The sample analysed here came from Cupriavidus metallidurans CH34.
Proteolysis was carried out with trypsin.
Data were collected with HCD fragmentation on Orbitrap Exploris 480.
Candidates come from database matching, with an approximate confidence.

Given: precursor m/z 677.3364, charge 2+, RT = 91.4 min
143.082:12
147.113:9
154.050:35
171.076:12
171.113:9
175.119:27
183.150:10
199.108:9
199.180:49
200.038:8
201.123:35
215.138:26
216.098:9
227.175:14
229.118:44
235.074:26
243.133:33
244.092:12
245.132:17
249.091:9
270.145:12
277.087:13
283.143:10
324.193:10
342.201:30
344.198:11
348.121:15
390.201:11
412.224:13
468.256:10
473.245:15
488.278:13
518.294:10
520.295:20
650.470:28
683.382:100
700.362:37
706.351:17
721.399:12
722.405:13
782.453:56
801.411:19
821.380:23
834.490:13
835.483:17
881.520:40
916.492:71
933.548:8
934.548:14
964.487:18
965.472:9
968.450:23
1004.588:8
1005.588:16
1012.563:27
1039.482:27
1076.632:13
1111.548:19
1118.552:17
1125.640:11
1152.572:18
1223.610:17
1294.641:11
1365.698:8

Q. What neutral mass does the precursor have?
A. 1352.658 Da, obtained as 2 × (m/z − 1.00728).

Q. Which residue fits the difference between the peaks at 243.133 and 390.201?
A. Gap: 147.068 | Match: phenylalanine (F) | Residue mass: 147.068

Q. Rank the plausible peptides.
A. LEFYTPDELAR
How sure: 0.99

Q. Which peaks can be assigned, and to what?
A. 175.119 is y1, 215.138 is a2, 243.133 is b2, 390.201 is b3, 488.278 is y4, 700.362 is y6, 801.411 is y7, 964.487 is y8, 1111.548 is y9
Likely co-fragmented peptide: EVIMVVPTPGGVR [z=2] - 229.118 is b2, 342.201 is b3, 473.245 is b4, 683.382 is y7, 782.453 is y8, 881.520 is y9, 1012.563 is y10, 1125.640 is y11